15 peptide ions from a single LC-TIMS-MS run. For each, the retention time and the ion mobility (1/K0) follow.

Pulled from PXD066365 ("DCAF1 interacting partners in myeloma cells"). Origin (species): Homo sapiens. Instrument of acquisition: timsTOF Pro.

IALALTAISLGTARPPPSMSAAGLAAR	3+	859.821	98.4	1.071
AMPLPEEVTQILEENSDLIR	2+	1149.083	113.9	1.265
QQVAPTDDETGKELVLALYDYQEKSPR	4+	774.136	92.7	1.007
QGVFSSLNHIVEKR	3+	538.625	63.3	0.765
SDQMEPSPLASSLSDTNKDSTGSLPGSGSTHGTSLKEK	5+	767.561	65.7	1.014
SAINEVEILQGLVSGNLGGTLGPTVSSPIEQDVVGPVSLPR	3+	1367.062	117.0	1.184
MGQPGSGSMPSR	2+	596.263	36.5	0.852
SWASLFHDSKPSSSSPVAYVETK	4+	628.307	83.0	0.912
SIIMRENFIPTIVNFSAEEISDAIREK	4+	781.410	111.9	1.014
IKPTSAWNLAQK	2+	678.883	51.8	0.939
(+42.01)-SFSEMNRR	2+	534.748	43.5	0.852
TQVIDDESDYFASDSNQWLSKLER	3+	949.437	98.8	0.983
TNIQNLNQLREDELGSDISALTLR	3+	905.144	97.6	0.985
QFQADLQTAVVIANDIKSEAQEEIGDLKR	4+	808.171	112.1	1.030
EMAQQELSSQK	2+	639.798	35.9	0.919